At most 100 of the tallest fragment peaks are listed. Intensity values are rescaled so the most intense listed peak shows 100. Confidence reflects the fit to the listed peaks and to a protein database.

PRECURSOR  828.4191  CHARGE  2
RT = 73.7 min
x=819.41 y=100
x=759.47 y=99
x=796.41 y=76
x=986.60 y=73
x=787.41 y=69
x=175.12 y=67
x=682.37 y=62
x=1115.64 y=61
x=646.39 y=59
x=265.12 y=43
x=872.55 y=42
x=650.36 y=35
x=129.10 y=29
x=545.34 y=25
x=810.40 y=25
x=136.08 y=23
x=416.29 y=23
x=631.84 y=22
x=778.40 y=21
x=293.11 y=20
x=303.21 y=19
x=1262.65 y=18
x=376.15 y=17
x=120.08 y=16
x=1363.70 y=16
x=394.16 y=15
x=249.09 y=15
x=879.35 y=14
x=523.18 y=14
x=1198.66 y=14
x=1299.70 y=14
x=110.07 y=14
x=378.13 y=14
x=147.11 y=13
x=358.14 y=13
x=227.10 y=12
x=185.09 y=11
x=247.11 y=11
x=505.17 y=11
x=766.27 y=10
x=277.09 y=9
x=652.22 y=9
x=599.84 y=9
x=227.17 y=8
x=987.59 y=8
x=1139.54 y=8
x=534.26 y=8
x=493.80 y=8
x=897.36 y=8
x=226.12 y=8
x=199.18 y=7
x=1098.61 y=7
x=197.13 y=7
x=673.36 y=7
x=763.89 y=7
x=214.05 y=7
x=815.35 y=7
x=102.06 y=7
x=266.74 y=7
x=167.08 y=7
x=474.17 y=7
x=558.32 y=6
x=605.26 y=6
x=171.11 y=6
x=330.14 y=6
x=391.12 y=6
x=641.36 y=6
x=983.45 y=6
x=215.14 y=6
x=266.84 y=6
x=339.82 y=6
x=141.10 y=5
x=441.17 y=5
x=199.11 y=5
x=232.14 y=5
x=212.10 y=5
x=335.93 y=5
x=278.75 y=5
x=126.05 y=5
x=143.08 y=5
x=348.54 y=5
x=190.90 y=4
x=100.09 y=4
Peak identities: 175.12 is y1 +R, 303.21 is y2 +K, 416.29 is y3 +L, 545.34 is y4 +E, 646.39 is y5 +T, 759.47 is y6 +L, 872.55 is y7 +I, 986.60 is y8 +N, 493.80 is y8++, 1115.64 is y9 +E, 558.32 is y9++, 631.84 is y10++ +M(ox), 1363.70 is y11 +T, 682.37 is y11++, 763.89 is y12++ +Y, 293.11 is b2 +EY, 394.16 is b3 +T, 897.36 is b7, 1098.61 is y9-NH3, 599.84 is y10-CH4SO++, 650.36 is y11-CH4SO++, 673.36 is y11-H2O++, 376.15 is b3-H2O, 523.18 is b4-H2O, 652.22 is b5-H2O, 766.27 is b6-H2O, 879.35 is b7-H2O, 102.06 is a1, 265.12 is a2, 796.41 is prec-CH4SO++, 819.41 is prec-H2O++, 197.13 is internal LT-H2O, 199.18 is internal IL-CO, 215.14 is internal LT, 227.17 is internal IL, 249.09 is internal TM(ox), 277.09 is internal M(ox)E, 378.13 is internal TM(ox)E, 391.12 is internal M(ox)EN, 136.08 is imm Y
Candidates:
1. EYTM(ox)ENILTELKR (confidence 99%)
PTMs: oxidation on M4
Molecular formula: C71H118N18O25S
Precursor mass error: +0.0 ppm
Matched intensity: 70%
Taxon: Marchantia polymorpha
Observed mass: 1654.824 Da
Residues whose order the peaks leave open: none

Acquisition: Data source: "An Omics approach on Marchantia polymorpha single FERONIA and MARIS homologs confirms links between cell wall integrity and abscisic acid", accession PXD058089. Source species: Marchantia polymorpha. The sample: run type: fraction series; material: thallus with rhizoids; pooled conditions: Tak-1, Tak-2, Mpfer-1, Mpmri-1; extract: strong cation exchange fractionation; fraction: SCX fraction 8. Protein digestion was performed with trypsin. Measured on Q Exactive Plus (HCD).